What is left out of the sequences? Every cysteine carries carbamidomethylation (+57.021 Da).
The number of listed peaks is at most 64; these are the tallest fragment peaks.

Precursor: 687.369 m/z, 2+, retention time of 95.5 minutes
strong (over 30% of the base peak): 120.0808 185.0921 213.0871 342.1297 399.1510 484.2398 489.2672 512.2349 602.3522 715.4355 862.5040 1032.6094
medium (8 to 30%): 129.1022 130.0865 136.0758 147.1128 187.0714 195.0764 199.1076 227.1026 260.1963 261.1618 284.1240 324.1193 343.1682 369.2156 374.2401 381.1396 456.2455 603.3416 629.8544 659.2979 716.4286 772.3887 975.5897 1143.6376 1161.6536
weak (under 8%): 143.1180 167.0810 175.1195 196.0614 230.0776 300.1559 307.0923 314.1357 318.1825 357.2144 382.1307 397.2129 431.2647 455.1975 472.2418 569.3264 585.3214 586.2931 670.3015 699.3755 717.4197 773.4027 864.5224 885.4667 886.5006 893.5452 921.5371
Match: DPEGLFLLDNIK (prob. 0.99)
Chemical formula: C63H100N14O20 | Bond coverage: 11 of 11 | Order taken from the database: none
Annotation:
- 120.0808: immonium F
- 129.1022: y1-H2O
- 130.0865: y1-NH3
- 147.1128: y1
- 185.0921: a2
- 187.0714: internal EG
- 195.0764: b2-H2O
- 199.1076: internal PE-CO
- 213.0871: b2
- 227.1026: internal PE
- 230.0776: internal DN
- 260.1963: y2
- 261.1618: internal LF
- 284.1240: internal PEG
- 300.1559: internal EGL
- 314.1357: a3
- 318.1825: internal GLF
- 324.1193: b3-H2O
- 342.1297: b3
- 357.2144: y3-NH3
- 374.2401: y3
- 381.1396: b4-H2O
- 399.1510: b4
- 431.2647: internal GLFL
- 456.2455: internal LLDN
- 472.2418: y4-NH3
- 484.2398: a5
- 489.2672: y4
- 512.2349: b5
- 585.3214: y5-NH3
- 602.3522: y5
- 629.8544: y11^2+
- 659.2979: b6
- 715.4355: y6
- 772.3887: b7
- 862.5040: y7
- 885.4667: b8
- 975.5897: y8
- 1032.6094: y9
- 1143.6376: y10-H2O
- 1161.6536: y10

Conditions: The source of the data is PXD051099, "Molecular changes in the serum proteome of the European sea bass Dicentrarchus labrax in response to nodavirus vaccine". Source organism: Dicentrarchus labrax. Protein digestion was performed with trypsin. MS/MS acquired on Orbitrap Exploris 480.